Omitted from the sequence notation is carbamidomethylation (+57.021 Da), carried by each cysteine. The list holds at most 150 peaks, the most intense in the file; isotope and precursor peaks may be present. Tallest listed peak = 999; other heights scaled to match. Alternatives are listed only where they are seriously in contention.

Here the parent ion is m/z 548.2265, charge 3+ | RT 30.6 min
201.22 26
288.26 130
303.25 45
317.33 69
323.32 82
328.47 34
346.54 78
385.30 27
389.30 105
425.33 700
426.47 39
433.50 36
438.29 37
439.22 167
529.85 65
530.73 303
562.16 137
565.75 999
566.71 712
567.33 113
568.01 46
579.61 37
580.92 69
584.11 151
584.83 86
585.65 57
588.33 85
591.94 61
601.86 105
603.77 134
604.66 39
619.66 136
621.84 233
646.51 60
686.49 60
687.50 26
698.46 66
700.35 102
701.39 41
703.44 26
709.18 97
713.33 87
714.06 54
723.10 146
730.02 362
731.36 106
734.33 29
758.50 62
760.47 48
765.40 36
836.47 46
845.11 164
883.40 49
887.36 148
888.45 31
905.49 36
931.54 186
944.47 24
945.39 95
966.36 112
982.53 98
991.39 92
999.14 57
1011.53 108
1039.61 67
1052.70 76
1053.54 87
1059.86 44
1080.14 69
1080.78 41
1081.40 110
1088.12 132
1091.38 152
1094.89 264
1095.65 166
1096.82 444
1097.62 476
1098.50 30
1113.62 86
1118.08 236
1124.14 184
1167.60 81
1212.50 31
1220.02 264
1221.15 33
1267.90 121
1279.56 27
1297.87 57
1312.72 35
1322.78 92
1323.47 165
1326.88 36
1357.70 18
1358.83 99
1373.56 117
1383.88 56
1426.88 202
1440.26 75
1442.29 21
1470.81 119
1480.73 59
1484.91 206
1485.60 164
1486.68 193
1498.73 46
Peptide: (pyro)-QGHDQM(ox)SSGFQHER, very high
PTMs: cyclisation to pyroglutamate on the N-terminus and oxidation on M6 | Elemental formula: C66H95N23O25S | Calculated mass: 1641.6590 Da | Error: -0.8 ppm | Share of listed intensity explained: 18% | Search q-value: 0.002 | Source protein: Leucine zipper putative tumor suppressor 1 (Lzts1, P60853) | Protein positions: 519-532 | Measured neutral mass: 1641.658 Da
Peaks accounted for:
z2: 288.26
z3: 425.33
z5: 700.35
z8: 931.54
z10^2+: 603.77
z12^2+: 730.02
c3: 323.32
c4: 438.29
c6: 713.33
c8: 887.36
c9: 944.47
c10: 1091.38
c13: 1485.60

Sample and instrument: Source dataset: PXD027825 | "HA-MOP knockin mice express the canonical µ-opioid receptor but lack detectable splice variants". The sample was prepared from Mus musculus. Peptides were produced with trypsin as the protease. The fragmentation method was ETD, and the measurements were made on LTQ Orbitrap Velos. Fragment m/z values are accurate only to about 0.5.